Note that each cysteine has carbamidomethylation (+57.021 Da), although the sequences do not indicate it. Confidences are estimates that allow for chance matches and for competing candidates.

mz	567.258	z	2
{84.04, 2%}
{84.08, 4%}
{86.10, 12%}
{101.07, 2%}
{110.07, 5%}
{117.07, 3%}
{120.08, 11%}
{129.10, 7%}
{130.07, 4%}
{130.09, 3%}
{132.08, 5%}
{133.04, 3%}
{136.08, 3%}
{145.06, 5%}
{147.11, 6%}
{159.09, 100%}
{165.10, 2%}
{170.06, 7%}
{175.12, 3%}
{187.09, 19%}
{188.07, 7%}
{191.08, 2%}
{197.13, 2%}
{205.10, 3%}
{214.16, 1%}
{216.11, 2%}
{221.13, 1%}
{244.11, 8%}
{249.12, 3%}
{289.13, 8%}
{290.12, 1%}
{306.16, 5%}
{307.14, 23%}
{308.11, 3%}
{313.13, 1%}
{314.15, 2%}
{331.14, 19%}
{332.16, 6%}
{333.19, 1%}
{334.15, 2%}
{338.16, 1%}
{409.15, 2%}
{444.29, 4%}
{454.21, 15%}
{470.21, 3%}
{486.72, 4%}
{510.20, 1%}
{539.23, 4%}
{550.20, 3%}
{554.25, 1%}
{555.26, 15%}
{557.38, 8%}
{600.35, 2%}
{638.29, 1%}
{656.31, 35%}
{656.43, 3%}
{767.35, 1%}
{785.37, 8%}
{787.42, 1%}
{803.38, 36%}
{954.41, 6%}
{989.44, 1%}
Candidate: SGWFTTFCK, near certain
Chemical formula: C53H72N12O14S
Share of listed intensity explained: 73%
Backbone bonds with an ion: 7 of 8
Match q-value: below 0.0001
Protein match: AMP-activated protein kinase glycogen-binding domain-containing protein (SMACR_07073, A0A8S8ZLW7)
Taxon: Sordaria macrospora
Neutral mass: 1132.501 Da
Order not fixed by the main ion series: S1-G2
Ions assigned:
159.09 → W immonium
803.38 → y6
656.31 → y5
307.14 → y2
331.14 → b3
454.21 → y3
555.26 → y4
120.08 → F immonium
244.11 → internal GW
289.13 → y2-H2O
785.37 → y6-H2O
129.10 → y1-H2O
147.11 → y1
145.06 → b2
306.16 → internal WF-CO
84.08 → K-NH3 immonium
486.72 → y7-NH3^2
130.09 → y1-NH3
308.11 → internal FC
117.07 → a2
133.04 → C(cam) immonium
249.12 → internal FT
216.11 → internal GW-CO
409.15 → internal TFC
334.15 → internal WF
290.12 → y2-NH3
313.13 → b3-H2O
989.44 → y7
221.13 → internal FT-CO
638.29 → y5-H2O
510.20 → internal TTFC

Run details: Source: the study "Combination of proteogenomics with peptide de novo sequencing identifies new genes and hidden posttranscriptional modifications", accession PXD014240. The sample was obtained from Sordaria macrospora. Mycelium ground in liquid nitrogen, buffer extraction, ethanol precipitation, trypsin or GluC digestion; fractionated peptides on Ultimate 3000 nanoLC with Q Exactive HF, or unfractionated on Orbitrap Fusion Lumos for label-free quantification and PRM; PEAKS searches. Conditions of this sample: strain: R19027 (wild type); genotype: wild type; genome: PRJNA391581; material: mycelium; time: 7 days; medium: BMM liquid medium; method: trypsin digestion, pH 8. Proteins were cut into peptides with trypsin.